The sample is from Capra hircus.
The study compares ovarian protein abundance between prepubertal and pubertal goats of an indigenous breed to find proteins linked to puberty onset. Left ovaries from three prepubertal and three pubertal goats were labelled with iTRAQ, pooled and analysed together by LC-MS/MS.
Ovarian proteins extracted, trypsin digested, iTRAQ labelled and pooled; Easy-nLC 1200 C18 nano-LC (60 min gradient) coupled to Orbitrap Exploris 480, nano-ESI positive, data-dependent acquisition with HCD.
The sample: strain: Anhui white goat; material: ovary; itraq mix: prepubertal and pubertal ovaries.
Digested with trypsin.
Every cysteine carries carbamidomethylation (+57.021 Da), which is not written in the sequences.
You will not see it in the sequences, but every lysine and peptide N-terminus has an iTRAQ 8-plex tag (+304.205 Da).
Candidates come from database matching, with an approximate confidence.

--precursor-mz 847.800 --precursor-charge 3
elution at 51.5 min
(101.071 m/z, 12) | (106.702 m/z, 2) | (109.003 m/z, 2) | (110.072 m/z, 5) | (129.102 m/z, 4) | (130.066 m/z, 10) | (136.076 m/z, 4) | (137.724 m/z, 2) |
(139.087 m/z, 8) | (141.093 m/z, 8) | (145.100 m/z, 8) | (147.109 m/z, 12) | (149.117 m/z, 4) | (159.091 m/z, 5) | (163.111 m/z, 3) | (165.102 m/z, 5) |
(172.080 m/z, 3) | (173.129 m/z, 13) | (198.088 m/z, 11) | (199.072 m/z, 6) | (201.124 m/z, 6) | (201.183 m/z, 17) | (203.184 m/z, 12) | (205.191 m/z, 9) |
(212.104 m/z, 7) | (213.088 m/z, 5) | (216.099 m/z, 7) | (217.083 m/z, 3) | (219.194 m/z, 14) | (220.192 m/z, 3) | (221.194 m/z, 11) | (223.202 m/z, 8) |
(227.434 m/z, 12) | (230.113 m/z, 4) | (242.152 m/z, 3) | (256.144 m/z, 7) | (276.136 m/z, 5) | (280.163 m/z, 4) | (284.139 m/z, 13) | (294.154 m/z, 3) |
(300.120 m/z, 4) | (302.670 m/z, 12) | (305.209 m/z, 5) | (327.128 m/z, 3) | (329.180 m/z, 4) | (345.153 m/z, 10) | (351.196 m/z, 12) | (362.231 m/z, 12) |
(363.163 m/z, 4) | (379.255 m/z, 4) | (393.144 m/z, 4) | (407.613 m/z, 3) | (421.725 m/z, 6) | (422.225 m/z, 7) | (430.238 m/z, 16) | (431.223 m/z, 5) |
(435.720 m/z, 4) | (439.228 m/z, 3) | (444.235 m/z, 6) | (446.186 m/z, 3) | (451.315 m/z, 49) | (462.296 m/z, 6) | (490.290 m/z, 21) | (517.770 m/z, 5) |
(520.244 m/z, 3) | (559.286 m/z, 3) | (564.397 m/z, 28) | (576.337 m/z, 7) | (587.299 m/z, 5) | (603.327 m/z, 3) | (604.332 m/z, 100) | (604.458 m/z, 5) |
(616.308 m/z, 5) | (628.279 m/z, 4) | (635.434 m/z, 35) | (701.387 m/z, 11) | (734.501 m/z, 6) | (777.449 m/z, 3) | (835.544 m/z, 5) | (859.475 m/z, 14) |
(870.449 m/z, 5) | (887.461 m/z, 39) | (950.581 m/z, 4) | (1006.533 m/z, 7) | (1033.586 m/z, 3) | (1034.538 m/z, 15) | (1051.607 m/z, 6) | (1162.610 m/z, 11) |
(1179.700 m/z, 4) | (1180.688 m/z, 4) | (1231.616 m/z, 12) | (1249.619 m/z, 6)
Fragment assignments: y1 (451.315), y2 (564.397), y3 (635.434), y4 (734.501), y5 (835.544), y6 (950.581), y7 (1051.607), y8 (1179.700), b1 (362.231), b2 (490.290), b3 (604.332), b4 (701.387), b5 (887.461), b6 (1034.538), b8 (1249.619), b3-NH3 (587.299), b5-NH3 (870.449), b8-H2O (1231.616), a2 (462.296), a3 (576.337), a6 (1006.533), internal SI-CO (173.129), internal SI (201.124), internal NP (212.104), internal QT (230.113), internal PW-CO (256.144), internal PW (284.139), internal QSI (329.180), internal FQS-H2O (345.153), internal FQS (363.163), internal QTDT (446.186), immonium Q (101.071), immonium W (159.091), intact tag (305.209)
Best candidate: GQNPWFQSIQTDTVAIK, probability 0.99
PTMs: only the fixed ones; Elemental formula: C101[13C]14H181N29[15N]2O33; Calculated monoisotopic mass: 2540.3848 Da; Matched intensity: 57%; Precursor neutral mass: 2540.378 Da; Order taken from the database: Q7-S8